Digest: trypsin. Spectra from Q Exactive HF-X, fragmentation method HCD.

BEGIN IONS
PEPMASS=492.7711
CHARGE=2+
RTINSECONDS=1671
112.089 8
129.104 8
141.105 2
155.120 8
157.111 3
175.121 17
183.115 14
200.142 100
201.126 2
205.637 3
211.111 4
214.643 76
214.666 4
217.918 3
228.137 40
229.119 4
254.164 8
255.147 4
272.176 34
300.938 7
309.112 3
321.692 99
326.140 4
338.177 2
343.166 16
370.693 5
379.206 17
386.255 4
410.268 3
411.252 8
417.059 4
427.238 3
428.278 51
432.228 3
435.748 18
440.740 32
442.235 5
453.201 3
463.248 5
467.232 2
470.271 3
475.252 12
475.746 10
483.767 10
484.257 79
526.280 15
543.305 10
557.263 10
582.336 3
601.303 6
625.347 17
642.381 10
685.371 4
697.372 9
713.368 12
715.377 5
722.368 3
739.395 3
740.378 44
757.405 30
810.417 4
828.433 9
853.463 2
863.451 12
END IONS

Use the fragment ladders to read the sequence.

Given a precursor m/z of 492.7711 and a charge of 2+, the neutral mass equals 983.528 Da.

y series read C-terminus first; origin at water plus a proton (19.018):
y1 175.121: +156.103 = R
y2 272.176: +97.055 = P
y3 428.278: +156.102 = R
y4 543.305: +115.027 = D
y5 642.381: +99.076 = V
y6 757.405: +115.024 = D
Going from the last y ion to the whole peptide (MH+): 227.13 = a gap that fits A + R, or L/I + N, or Q + V (order open)

The b ions, taken from the N-terminus, build up from a proton (1.007):
b2 228.137: +227.130 = a gap that fits A + R, or L/I + N, or Q + V (order open)
b3 343.166: +115.029 = D
b4 442.235: +99.069 = V
b5 557.263: +115.028 = D
b6 713.368: +156.105 = R
b7 810.417: +97.049 = P
Subtract the last b ion from the whole peptide (MH+, less water): 156.11 = R

Result: (227.130 Da)DVDRPR, incomplete where a mass is shown.

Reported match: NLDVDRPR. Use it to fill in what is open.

227.130 Da is NL, whose residues add up to 227.127.
Peptide mass: 983.515 Da (calculated).

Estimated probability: 99%
Peaks accounted for:
- 175.121: y1
- 272.176: y2
- 428.278: y3
- 543.305: y4
- 642.381: y5
- 321.692: y5²⁺
- 757.405: y6
- 379.206: y6²⁺
- 435.748: y7²⁺
- 228.137: b2
- 343.166: b3
- 442.235: b4
- 557.263: b5
- 713.368: b6
- 810.417: b7
- 157.111: y1-H2O
- 254.164: y2-H2O
- 255.147: y2-NH3
- 410.268: y3-H2O
- 411.252: y3-NH3
- 526.280: y4-NH3
- 625.347: y5-NH3
- 739.395: y6-H2O
- 740.378: y6-NH3
- 370.693: y6-NH3²⁺
- 853.463: y7-NH3
- 427.238: y7-NH3²⁺
- 211.111: b2-NH3
- 326.140: b3-NH3
- 200.142: a2
- 685.371: a6
- 483.767: parent-H2O²⁺
- 484.257: parent-NH3²⁺
- 201.126: internal LD-CO
- 229.119: internal LD
- 112.089: R-NH3 immonium